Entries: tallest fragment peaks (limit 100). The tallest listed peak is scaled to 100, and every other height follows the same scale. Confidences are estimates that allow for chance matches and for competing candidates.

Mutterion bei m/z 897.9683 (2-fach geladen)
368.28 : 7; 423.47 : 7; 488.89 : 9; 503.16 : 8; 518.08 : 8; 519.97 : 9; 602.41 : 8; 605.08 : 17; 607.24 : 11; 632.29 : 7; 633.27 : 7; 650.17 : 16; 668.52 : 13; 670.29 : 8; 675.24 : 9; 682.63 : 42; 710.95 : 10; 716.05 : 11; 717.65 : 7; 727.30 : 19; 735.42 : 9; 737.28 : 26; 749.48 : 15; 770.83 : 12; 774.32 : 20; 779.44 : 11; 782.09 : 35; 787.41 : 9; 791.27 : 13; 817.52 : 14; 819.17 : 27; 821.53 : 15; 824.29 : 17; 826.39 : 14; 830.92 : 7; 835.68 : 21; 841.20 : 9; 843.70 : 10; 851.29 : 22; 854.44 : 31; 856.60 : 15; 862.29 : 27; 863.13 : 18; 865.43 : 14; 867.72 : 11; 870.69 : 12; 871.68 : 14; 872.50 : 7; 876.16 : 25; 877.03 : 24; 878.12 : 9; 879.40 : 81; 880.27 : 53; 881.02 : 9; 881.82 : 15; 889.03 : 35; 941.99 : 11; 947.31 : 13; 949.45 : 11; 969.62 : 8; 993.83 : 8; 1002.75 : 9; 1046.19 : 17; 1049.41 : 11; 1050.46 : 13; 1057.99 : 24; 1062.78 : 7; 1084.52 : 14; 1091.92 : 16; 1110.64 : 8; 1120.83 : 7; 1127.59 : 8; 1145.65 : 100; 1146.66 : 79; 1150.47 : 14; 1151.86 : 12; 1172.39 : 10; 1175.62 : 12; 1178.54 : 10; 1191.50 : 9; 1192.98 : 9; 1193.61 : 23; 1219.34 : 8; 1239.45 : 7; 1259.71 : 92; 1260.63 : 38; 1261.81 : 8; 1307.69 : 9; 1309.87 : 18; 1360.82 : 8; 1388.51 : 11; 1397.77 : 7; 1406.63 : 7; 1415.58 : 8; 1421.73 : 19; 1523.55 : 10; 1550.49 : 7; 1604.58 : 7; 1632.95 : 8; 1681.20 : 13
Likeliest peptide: TGYTINPDALFDIQVK
Posterior probability: 0.99
Formula: C82H127N19O26
Calculated mass: 1793.9200 Da
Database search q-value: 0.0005
Source protein: Alpha-1,4 glucan phosphorylase (KP509_11G073600, A0A8T2TR40)
Precursor neutral mass: 1793.922 Da
Order taken from the database: T1-G2, Y3-I5, P7-L10, D12-I13, Q14-K16
Assignments: 1145.65 (y10) | 1259.71 (y11) | 1146.66 (y10 isotope) | 1260.63 (y11 isotope) | 889.03 (precursor-H2O++) | 819.17 (y14++) | 1193.61 (b11) | 1421.73 (b13) | 749.48 (y6) | 1175.62 (b11-H2O) | 1127.59 (y10-H2O) | 602.41 (y5) | 633.27 (b6-NH3) | 632.29 (b6-H2O)

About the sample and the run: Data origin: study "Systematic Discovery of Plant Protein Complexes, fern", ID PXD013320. Source species: Ceratopteris richardii. Sample details: run type: fraction series; material: frond extract; extract: native extract, size exclusion chromatography. The protein sample was treated with trypsin for digestion. Which instrument? Orbitrap Fusion. The fragment scans are low resolution (about ±0.5 m/z).